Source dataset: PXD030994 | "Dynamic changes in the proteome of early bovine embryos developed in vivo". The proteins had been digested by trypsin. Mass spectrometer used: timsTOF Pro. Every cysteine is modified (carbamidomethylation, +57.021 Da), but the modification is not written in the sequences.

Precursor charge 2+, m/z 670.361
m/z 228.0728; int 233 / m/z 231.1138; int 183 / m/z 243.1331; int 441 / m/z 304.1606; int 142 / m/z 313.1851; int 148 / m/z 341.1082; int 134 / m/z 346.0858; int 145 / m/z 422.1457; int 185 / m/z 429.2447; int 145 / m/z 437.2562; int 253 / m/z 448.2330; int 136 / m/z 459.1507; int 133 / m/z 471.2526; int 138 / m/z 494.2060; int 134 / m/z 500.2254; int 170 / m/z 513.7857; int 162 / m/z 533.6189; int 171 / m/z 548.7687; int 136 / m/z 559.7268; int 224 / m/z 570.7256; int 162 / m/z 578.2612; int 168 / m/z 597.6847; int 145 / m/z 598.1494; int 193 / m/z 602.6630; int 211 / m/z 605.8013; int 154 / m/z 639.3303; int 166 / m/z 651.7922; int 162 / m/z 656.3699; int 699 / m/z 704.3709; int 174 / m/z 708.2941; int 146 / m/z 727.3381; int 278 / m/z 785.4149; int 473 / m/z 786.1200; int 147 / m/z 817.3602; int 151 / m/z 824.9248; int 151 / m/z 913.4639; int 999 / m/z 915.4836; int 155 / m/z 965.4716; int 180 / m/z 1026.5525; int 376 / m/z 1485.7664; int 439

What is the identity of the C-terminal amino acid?
Arginine (R)

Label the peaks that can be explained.
304.1606	y2 +ER
656.3699	y6
785.4149	y7 +E
913.4639	y8 +Q
1026.5525	y9 +I
513.7857	y9^2+
243.1331	b2 +LE
448.2330	y8-H2O^2+
313.1851	internal-AIQ

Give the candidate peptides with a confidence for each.
LEAIQEPLAAER
Confidence in the match: 99%

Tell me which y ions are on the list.
y2, y6, y7, y8 and y9.

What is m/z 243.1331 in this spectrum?
m/z 243.1331 is b2: the first 2 residues (LE), charge 1+.